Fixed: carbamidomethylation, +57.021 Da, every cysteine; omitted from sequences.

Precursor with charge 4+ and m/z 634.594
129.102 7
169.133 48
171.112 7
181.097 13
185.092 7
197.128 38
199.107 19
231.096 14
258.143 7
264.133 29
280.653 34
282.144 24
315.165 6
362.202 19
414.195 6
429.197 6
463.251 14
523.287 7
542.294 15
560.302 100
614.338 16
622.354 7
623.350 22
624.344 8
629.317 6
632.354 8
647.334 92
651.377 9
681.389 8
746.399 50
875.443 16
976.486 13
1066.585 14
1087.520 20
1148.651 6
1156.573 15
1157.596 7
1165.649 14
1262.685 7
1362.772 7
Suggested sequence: VPPTVQKPTTVNVPTTEVSPTSQK (prob. 0.90)
Modifications: none
Elemental formula: C111H187N29O38
Matched intensity: 76%
Backbone bonds with an ion: 10 of 23
From protein: Complement decay-accelerating factor (CD55, P08174)
Position in protein: 292-315
Taxon: Homo sapiens
Peak annotations: 129.102 y1-H2O, 169.133 a2, 171.112 PT-CO internal, 181.097 PT-H2O internal, 185.092 SP internal, 197.128 b2, 199.107 PT internal, 231.096 TE internal, 258.143 y2-NH3, 280.653 y5++, 315.165 y6-H2O++, 362.202 y3, 414.195 PTSQ internal, 429.197 PTTE internal, 463.251 y4, 523.287 PPTVQ internal, 542.294 y5-H2O, 560.302 y5, 622.354 b6, 629.317 y6-H2O, 647.334 y6, 651.377 PPTVQK internal, 681.389 b13++, 746.399 y7, 875.443 y8, 976.486 y9, 1156.573 y11-H2O

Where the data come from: The sample was sourced from Homo sapiens. Proteins were digested with trypsin. How were the ions fragmented? By HCD.